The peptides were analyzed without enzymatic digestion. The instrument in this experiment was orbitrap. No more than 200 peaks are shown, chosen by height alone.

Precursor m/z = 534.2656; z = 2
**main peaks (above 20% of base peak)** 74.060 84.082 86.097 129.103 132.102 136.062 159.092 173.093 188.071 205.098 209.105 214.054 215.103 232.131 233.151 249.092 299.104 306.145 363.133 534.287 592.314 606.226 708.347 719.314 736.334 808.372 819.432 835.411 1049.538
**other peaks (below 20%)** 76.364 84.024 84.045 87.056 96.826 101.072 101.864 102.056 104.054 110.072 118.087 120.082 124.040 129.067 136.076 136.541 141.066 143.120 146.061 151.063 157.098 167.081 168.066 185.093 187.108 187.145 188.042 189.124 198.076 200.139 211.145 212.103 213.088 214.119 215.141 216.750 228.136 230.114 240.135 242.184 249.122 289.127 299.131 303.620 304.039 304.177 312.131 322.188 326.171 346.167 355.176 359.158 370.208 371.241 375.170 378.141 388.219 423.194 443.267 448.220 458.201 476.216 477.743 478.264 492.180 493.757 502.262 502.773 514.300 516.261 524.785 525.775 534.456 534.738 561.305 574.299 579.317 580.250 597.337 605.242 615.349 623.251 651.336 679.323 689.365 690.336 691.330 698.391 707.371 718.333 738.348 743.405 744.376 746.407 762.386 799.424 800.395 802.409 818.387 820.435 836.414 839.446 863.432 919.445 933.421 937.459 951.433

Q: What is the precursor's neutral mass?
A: 1066.517 Da, which is the difference m/z − 1.00728 multiplied by 2.

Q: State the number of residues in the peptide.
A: It contains 9 residues.

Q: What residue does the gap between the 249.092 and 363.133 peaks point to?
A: The spacing of 114.041 matches asparagine (N), whose residue mass is 114.043.

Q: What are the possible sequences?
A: TM(ox)NIKSATW (0.98)

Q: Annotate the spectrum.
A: 74.060 (a1); 84.082 (immonium K-NH3); 86.097 (immonium L/I); 87.056 (immonium N); 104.054 (immonium M); 159.092 (immonium W); 185.093 (b2-CH4SO); 205.098 (y1); 249.092 (b2); 306.145 (y2); 363.133 (b3); 375.170 (internal-M(ox)NI); 388.219 (internal-KSAT); 458.201 (b4-H2O); 476.216 (b4); 502.262 (p-CH4SO^2+); 574.299 (y5-H2O); 592.314 (y5); 744.376 (b7-H2O); 762.386 (b7); 802.409 (y7-NH3); 819.432 (y7); 820.435 (y7 13C); 863.432 (b8)

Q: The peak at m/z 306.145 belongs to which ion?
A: The signal at m/z 306.145 corresponds to y2, namely the last 2 residues (TW), charge 1+.